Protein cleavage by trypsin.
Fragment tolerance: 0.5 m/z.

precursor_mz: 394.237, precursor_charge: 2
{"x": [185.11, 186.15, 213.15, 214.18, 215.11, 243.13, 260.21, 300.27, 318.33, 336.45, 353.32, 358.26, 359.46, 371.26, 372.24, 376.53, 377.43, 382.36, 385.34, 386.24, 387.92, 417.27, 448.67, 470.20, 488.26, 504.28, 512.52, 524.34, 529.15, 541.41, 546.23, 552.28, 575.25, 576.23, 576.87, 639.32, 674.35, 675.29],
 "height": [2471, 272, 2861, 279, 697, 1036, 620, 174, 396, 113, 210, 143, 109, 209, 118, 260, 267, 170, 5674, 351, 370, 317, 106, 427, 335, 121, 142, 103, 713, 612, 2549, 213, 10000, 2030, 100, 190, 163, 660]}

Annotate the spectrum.
417.27 y4, 488.26 y5, 575.25 y6, 213.15 b2, 371.26 b4, 470.20 b5, 243.13 y2-H2O, 353.32 b4-H2O, 185.11 a2, 385.34 prec-H2O++, 576.23 y6 isotope

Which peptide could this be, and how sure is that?
1. LVSAVGNK (99%)

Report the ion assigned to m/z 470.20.
Assignment for m/z 470.20: b5, i.e. the first 5 residues (LVSAV), charge 1+.

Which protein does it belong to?
Proteasome subunit alpha type (A0A8W8J9B0), residues 108 to 115; the same sequence is also encoded elsewhere (other genes: 3).

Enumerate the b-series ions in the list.
b2, b4 and b5.